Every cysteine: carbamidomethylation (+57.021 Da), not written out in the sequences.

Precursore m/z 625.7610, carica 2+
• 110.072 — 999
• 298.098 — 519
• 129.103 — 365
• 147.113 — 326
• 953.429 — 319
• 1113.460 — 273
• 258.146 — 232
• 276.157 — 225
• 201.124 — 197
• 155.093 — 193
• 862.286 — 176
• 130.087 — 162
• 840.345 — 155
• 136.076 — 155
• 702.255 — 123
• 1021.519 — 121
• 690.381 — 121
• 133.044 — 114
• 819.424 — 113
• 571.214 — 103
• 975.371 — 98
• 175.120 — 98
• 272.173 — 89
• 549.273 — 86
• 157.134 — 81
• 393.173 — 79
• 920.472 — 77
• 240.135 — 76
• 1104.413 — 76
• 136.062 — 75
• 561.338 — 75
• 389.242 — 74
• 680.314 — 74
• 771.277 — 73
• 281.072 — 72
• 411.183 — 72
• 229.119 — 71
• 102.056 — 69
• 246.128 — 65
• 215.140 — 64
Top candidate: HCLCMCIEK
Match confidence: almost certain, 99%
Calculated monoisotopic mass: 1249.5076 Da | Share of listed intensity explained: 72% | Backbone bonds with an ion: 8 of 8 | Precursor neutral mass: 1249.507 Da
Annotated peaks:
• 110.072 — 999 <H immonium>
• 298.098 — 519 <b2>
• 129.103 — 365 <y1-H2O>
• 147.113 — 326 <y1>
• 953.429 — 319 <y7>
• 1113.460 — 273 <y8>
• 258.146 — 232 <y2-H2O>
• 276.157 — 225 <y2>
• 201.124 — 197 <?>
• 155.093 — 193 <?>
• 862.286 — 176 <b6>
• 130.087 — 162 <y1-NH3>
• 840.345 — 155 <y6>
• 136.076 — 155 <?>
• 702.255 — 123 <b5>
• 1021.519 — 121 <?>
• 690.381 — 121 <?>
• 133.044 — 114 <C(cam) immonium>
• 819.424 — 113 <?>
• 571.214 — 103 <b4>
• 975.371 — 98 <b7>
• 175.120 — 98 <?>
• 272.173 — 89 <?>
• 549.273 — 86 <y4>
• 157.134 — 81 <?>
• 393.173 — 79 <b3-H2O>
• 920.472 — 77 <?>
• 240.135 — 76 <?>
• 1104.413 — 76 <b8>
• 136.062 — 75 <?>
• 561.338 — 75 <?>
• 389.242 — 74 <y3>
• 680.314 — 74 <y5>
• 771.277 — 73 <?>
• 281.072 — 72 <?>
• 411.183 — 72 <b3>
• 229.119 — 71 <?>
• 102.056 — 69 <E immonium>
• 246.128 — 65 <?>
• 215.140 — 64 <?>

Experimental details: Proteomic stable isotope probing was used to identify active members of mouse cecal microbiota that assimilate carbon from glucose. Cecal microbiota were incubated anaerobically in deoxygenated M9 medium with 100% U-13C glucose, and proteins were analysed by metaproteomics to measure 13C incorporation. Experimental condition: organism: mouse cecal microbiota; treatment: 100% U-13C glucose labelling; medium: deoxygenated M9 medium with 0.3 g/L sodium thioglycolate; setting: anaerobic incubation. The proteins were cleaved with trypsin. How were the spectra acquired? On Orbitrap Fusion Lumos, using HCD.